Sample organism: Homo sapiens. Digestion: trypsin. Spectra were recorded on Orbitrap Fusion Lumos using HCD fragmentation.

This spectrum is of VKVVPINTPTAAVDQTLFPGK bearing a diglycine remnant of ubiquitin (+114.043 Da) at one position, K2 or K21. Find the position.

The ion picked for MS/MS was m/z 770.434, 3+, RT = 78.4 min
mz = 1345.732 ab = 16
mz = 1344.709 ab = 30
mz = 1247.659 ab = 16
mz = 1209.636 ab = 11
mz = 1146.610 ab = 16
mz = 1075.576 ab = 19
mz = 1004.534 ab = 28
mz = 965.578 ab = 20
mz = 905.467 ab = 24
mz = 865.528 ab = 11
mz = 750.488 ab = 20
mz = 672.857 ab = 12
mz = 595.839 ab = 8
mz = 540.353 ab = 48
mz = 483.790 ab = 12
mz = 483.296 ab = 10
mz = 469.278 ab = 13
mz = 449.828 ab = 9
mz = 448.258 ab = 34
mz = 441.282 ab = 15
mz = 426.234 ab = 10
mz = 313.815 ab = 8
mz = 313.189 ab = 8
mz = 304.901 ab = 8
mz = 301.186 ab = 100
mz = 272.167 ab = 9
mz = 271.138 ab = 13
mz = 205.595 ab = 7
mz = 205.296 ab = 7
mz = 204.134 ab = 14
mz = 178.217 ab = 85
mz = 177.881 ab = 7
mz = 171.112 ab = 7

Agreement with y3 at 301.186, y4 at 448.258 and b4 at 540.353 is found for K2 but not for K21. Position of the modification: K2. Written out: VK[GG]VVPINTPTAAVDQTLFPGK.

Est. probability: 0.99
Peak identities: y2 at 204.13; y3 at 301.19; y4 at 448.26; y8 at 905.47; y9 at 1004.53; y10 at 1075.58; y11 at 1146.61; y12 at 1247.66; y13 at 1344.71; y13++ at 672.86; b3 at 441.28; b4 at 540.35; b6 at 750.49; b8 at 965.58; b8++ at 483.30; int(AV) at 171.11; int(PINT) at 426.23